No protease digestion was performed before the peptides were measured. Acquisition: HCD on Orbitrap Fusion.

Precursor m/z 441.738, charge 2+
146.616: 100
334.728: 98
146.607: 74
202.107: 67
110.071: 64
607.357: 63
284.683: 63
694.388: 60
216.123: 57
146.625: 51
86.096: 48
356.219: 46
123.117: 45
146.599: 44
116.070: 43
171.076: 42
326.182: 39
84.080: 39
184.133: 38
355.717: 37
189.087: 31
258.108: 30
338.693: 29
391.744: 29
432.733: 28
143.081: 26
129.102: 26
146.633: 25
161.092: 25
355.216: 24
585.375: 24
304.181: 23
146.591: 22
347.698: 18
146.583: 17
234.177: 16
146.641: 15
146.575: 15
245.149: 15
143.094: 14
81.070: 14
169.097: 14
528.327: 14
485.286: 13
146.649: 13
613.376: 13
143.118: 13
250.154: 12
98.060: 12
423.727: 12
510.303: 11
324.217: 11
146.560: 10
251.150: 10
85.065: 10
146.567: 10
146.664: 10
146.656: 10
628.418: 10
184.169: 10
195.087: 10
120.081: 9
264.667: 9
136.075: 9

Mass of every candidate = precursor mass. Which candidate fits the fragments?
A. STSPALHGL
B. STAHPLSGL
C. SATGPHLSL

It is A, STSPALHGL. Matches (b and y ions) = 7 for A, 3 for B and 0 for C.

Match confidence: 98%
Peak labels: imm L/I 86.096, imm H 110.071, a(2) 161.092, b(2)-H2O 171.076, b(2) 189.087, b(3)-H2O 258.108, y(6)(2+) 304.181, y(3) 326.182, y(7)-H2O(2+) 338.693, y(7)(2+) 347.698, precursor-H2O(2+) 432.733, y(5) 510.303, y(6) 607.357, y(7) 694.388